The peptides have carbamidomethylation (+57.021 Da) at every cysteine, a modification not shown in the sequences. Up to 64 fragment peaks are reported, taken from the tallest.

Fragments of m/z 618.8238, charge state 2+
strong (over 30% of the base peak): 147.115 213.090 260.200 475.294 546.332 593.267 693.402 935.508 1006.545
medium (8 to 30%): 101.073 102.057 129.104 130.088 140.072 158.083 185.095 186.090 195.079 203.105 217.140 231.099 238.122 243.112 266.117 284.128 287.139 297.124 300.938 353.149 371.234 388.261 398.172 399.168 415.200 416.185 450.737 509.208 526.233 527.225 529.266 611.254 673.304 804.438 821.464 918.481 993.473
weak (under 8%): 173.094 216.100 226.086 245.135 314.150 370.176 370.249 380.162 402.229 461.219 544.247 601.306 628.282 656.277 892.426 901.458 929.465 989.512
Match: ETANQFASQLK
Probability correct: 99%
Runners-up: nothing close
Bond coverage: 9 of 10; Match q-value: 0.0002; Protein match: YtxH domain-containing protein (RAK27_06805, A0AAW9K207); Location: 79-89; Taxon: Carnobacterium maltaromaticum; Precursor neutral mass: 1235.633 Da; Order not shown by the fragments: E1-T2
Ion assignments: y1 +K = 147.115; y2 +L = 260.200; y3 +Q = 388.261; y4 +S = 475.294; y5 +A = 546.332; y6 +F = 693.402; y7 +Q = 821.464; y8 +N = 935.508; y9 +A = 1006.545; b2 +ET = 231.099; b4 +AN = 416.185; b5 +Q = 544.247; y1-H2O = 129.104; y1-NH3 = 130.088; y3-H2O = 370.249; y3-NH3 = 371.234; y7-NH3 = 804.438; y7-H2O++ = 402.229; y8-NH3 = 918.481; y9-NH3 = 989.512; b2-H2O = 213.090; b3-H2O = 284.128; b4-H2O = 398.172; b5-H2O = 526.233; b6-H2O = 673.304; a1 = 102.057; a2 = 203.105; internal-TA = 173.094; internal-AN = 186.090; internal-SQ = 216.100; internal-NQ = 243.112; internal-TAN = 287.139; internal-ANQ = 314.150; internal-TANQ = 415.200; internal-ANQF = 461.219; immonium Q = 101.073

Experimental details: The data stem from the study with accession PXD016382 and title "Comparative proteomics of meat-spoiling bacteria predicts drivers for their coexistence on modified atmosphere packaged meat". Conditions of this sample: material: bacterial cells; medium: meat simulation medium; time: exponential growth phase. The enzyme used for digestion was trypsin. Mass spectrometer Q Exactive HF-X, fragmentation HCD.